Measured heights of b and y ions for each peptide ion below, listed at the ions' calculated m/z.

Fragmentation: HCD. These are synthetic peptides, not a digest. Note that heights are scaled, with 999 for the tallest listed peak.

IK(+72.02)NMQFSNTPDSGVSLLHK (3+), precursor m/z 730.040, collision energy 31
147.113	613	y1
284.172	319	y2
314.207	625	b2
344.178	140	b5^2+
377.235	11	y7^2+
397.256	149	y3
417.713	54	b6^2+
420.751	48	y8^2+
428.250	391	b3
461.229	36	b7^2+
478.264	18	y9^2+
510.340	35	y4
526.790	612	y10^2+
559.291	152	b4
568.774	154	b9^2+
577.314	130	y11^2+
597.372	226	y5
677.852	40	y13^2+
687.349	414	b5
696.440	33	y6
718.330	7	b12^2+
751.386	114	y14^2+
753.462	130	y7
815.415	14	y15^2+
834.418	129	b6
840.494	431	y8
880.935	9	y16^2+
896.433	6	b16^2+
921.450	45	b7
937.957	11	y17^2+
955.521	186	y9
1021.504	13	b18^2+
1035.493	63	b8
1038.015	53	y18^2+
1052.573	999	y10
1136.541	22	b9
1153.621	69	y11
1233.593	63	b10
1267.664	77	y12
1354.696	32	y13
1501.765	23	y14

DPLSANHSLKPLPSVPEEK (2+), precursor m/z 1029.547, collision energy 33
147.113	38	y1
213.087	47	b2
276.155	216	y2
326.171	49	b3
405.198	58	y3
484.240	61	b5
502.251	999	y4
598.283	30	b6
601.319	60	y5
688.351	18	y6
730.909	19	y13^2+
735.342	89	b7
778.925	22	b15^2+
785.404	293	y7
787.930	33	y14^2+
822.374	104	b8
866.965	51	y16^2+
891.973	19	b17^2+
898.488	21	y8
935.458	97	b9
956.494	29	b18^2+
972.033	290	y18^2+
995.541	222	y9
1063.553	88	b10
1123.636	87	y10
1236.720	48	y11
1273.690	108	b12
1323.752	80	y12
1460.811	51	y13
1556.843	125	b15
1574.854	38	y14
1732.923	21	y16

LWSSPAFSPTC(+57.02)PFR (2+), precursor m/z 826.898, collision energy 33
175.119	82	y1
300.171	388	b2
387.203	73	b3
419.240	114	y3
432.705	10	y7^2+
474.235	21	b4
579.271	39	y4
590.284	64	y10^2+
680.318	23	y5
777.371	485	y6
864.403	465	y7
1011.472	319	y8
1082.509	180	y9
1179.562	999	y10
1266.594	213	y11
1353.626	697	y12